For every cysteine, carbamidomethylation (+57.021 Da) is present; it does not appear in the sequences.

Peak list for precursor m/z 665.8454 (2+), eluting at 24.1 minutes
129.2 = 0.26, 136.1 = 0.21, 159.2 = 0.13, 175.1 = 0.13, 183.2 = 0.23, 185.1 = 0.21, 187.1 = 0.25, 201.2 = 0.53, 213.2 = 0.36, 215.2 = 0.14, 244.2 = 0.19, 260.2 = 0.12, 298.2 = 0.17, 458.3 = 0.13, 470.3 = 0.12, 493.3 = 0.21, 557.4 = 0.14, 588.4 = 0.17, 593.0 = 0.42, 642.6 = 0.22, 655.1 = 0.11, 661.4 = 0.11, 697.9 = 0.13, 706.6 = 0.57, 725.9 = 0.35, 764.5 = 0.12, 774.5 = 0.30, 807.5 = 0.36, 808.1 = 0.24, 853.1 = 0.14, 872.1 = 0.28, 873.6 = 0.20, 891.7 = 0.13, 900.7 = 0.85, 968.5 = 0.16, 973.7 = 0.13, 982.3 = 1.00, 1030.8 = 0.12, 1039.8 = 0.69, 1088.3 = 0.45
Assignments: 129.2 y1-H2O, 187.1 a2, 215.2 b2, 458.3 b4, 557.4 b5, 593.0 b11^2, 661.4 y6, 774.5 y7, 873.6 y8
Call: DVNEVIEAGKEK
Probability correct: 90%
Mods: none | Calculated mass: 1329.6776 Da | Share of listed intensity explained: 18% | Backbone bonds with an ion: 5 of 11 | Protein: Large ribosomal subunit protein P2 (A0A913Y944) | Species: Exaiptasia diaphana | Order not fixed by the main ion series: D1-V2, N3-E4, E7-E11

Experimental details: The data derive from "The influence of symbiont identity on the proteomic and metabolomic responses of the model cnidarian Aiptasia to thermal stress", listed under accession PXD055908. Sample source (organism): Exaiptasia diaphana. Sample details: material: host tissue fraction (symbionts removed). Proteins were cut into peptides with trypsin. Mass spectrometer: Orbitrap Fusion Lumos. Fragmentation method: HCD. Fragment masses are of low resolution, good to about 0.5 m/z.